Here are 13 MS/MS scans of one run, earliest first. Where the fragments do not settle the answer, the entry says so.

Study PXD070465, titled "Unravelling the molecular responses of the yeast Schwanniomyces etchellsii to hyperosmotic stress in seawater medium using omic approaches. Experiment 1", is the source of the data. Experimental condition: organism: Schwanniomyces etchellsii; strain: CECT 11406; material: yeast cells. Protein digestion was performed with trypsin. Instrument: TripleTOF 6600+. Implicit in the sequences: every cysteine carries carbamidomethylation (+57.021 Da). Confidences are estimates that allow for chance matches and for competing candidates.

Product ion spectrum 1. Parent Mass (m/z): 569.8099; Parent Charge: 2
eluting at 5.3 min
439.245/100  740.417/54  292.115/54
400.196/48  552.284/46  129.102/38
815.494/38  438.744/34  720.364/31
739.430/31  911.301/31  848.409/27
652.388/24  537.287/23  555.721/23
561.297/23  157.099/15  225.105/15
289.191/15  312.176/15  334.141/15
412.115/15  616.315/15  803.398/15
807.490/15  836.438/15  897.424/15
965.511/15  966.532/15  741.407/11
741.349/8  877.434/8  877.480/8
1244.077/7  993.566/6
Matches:
#1 YVHSAGVIHR | moderate
Fragment assignments: {"y2": 312.18, "b3": 400.20, "y8++": 438.74, "precursor-NH3++": 561.30, "y6": 652.39, "y7": 739.43}

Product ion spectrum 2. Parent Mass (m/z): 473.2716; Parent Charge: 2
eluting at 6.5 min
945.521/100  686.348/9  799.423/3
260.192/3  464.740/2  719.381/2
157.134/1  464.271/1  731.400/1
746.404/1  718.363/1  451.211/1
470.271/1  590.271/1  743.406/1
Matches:
#1 TLDRAEIK | moderate
Fragment assignments: {"y2": 260.19, "precursor-H2O++": 464.27, "b6": 686.35, "y6": 731.40, "b7": 799.42}

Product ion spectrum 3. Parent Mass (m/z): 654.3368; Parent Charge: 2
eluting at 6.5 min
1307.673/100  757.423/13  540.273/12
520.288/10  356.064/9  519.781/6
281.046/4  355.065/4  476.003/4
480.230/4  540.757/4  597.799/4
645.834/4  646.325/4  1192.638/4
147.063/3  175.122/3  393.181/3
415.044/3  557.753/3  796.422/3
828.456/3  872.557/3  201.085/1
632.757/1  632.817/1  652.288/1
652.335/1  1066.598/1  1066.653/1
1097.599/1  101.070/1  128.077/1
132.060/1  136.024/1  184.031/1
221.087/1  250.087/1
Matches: unknown

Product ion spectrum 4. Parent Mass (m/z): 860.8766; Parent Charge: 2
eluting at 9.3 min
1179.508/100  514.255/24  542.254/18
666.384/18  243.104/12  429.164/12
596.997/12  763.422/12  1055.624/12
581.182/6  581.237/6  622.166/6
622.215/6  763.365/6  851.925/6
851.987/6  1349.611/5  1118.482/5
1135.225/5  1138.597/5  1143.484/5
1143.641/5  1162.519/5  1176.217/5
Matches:
#1 DAANGIPCTDGSTQDAK | low
Fragment assignments: {"b6": 542.25, "y11-H2O++": 581.24, "y11": 1179.51, "y13": 1349.61}

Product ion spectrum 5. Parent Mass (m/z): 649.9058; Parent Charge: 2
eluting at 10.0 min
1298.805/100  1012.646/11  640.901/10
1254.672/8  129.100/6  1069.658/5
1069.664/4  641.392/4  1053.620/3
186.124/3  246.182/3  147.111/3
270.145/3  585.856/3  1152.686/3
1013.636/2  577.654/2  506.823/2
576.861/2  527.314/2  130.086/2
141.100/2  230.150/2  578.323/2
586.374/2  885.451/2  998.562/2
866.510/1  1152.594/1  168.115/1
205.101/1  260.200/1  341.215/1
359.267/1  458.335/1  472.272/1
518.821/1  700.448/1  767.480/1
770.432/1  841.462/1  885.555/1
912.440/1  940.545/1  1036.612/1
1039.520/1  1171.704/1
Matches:
#1 KVVEEINKIVK | low
Fragment assignments: {"y1-H2O": 129.10, "y1-NH3": 130.09, "y1": 147.11, "y2": 246.18, "y3": 359.27, "b9++": 527.31, "b10++": 576.86, "y10++": 585.86, "precursor-H2O++": 640.90, "precursor-NH3++": 641.39, "b8": 940.55, "b9-NH3": 1036.61, "b9": 1053.62, "b10": 1152.69, "precursor": 1298.81}

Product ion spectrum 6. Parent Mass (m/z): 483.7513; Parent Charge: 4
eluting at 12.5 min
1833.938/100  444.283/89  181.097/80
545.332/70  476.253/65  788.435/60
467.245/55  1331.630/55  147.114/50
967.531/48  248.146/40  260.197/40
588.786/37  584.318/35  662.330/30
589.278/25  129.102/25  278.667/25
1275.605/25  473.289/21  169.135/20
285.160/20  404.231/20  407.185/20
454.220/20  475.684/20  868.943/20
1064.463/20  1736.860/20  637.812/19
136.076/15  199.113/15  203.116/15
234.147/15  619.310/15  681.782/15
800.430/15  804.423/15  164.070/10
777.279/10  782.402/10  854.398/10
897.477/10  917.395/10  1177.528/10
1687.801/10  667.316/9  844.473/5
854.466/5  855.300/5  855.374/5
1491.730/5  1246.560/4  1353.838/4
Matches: unassigned

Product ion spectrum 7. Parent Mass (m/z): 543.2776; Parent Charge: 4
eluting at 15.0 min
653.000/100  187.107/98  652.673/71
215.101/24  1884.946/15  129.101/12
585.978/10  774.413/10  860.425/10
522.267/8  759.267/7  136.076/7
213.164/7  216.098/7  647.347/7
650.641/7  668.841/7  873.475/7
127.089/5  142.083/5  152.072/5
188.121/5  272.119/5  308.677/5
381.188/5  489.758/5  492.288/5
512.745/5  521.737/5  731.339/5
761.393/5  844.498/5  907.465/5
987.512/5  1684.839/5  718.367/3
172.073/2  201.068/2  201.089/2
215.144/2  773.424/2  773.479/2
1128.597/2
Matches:
#1 DVAEAHLVAFEKEDAKNQR | moderate
Fragment assignments: {"a2": 187.11, "b2": 215.10, "y5++": 308.68, "y17++++": 489.76, "y15+++": 585.98, "y17+++": 652.67, "y13++": 774.41, "y7": 860.43, "y16": 1884.95}

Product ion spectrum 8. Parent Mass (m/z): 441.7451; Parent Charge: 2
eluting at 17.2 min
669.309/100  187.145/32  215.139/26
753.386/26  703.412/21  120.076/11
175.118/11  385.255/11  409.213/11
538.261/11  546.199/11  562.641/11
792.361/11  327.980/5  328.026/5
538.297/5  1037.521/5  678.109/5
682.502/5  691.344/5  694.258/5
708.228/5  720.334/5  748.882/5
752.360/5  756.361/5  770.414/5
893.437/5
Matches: none found

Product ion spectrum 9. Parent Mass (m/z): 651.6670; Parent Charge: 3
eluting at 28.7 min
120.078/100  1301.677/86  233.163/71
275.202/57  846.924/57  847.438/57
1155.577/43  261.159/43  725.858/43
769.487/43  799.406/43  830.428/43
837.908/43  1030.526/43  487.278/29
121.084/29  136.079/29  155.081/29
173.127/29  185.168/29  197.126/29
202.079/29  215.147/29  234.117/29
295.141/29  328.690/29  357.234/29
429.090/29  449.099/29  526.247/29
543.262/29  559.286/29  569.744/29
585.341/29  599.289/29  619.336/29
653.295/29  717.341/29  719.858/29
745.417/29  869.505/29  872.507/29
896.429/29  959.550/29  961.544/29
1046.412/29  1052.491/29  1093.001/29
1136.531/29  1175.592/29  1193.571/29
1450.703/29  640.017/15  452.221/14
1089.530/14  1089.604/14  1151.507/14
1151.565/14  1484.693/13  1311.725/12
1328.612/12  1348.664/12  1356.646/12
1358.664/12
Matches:
#1 FIEIGEAYEVLSDPDKK | low
Fragment assignments: {"imm(F)": 120.08, "a2": 233.16, "b2": 261.16, "y13-NH3++": 717.34, "y13++": 725.86, "y15-H2O++": 837.91, "y15++": 846.92, "y9": 1030.53, "b9": 1052.49, "b10": 1151.57, "y10-H2O": 1175.59, "y13": 1450.70}

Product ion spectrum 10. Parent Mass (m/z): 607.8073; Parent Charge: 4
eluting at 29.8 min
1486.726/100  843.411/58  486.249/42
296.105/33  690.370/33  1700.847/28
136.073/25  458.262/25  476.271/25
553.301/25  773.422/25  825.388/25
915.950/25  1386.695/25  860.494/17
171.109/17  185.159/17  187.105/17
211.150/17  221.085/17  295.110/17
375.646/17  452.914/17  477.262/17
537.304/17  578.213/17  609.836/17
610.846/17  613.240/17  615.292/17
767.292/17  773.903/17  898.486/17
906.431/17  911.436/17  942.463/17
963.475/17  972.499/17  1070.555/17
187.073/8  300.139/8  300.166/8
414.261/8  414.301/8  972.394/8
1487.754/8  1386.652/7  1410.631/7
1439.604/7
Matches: not identified

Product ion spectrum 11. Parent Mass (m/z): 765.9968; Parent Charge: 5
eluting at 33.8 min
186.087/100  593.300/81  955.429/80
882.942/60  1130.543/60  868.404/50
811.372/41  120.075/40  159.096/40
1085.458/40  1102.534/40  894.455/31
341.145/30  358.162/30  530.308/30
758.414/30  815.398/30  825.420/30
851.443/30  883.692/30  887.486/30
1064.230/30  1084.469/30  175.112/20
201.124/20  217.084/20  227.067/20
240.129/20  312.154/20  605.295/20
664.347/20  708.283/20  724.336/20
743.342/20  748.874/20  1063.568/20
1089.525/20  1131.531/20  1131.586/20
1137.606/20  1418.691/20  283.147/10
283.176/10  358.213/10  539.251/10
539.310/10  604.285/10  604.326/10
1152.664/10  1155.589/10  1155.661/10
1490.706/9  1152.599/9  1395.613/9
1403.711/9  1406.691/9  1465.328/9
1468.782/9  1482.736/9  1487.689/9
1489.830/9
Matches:
#1 ANLPDQPNAKPLQHVGNMLSTVEKIDEQLDNLQR | low
Fragment assignments: {"b2": 186.09, "y4": 530.31, "y6": 758.41, "y15++": 894.46, "y9": 1130.54, "y12-H2O": 1482.74}

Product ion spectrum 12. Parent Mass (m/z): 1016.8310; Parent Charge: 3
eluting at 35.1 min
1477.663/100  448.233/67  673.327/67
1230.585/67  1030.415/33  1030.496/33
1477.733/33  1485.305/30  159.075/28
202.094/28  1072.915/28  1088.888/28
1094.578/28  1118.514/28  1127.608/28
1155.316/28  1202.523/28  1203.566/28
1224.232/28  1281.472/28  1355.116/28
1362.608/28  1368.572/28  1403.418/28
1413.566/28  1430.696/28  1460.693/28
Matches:
#1 SNQKEQIMALSDLLPDFADNQEITAEK | low
Fragment assignments: {"y4": 448.23, "b12++": 673.33, "b9": 1030.50, "y10": 1118.51, "b11": 1230.59, "y12-H2O": 1362.61, "y13": 1477.66}

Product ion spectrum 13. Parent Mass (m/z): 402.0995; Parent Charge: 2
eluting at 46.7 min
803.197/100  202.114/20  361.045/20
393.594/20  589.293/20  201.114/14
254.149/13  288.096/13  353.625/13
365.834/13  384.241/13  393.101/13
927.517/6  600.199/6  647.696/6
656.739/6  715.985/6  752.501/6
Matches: not identified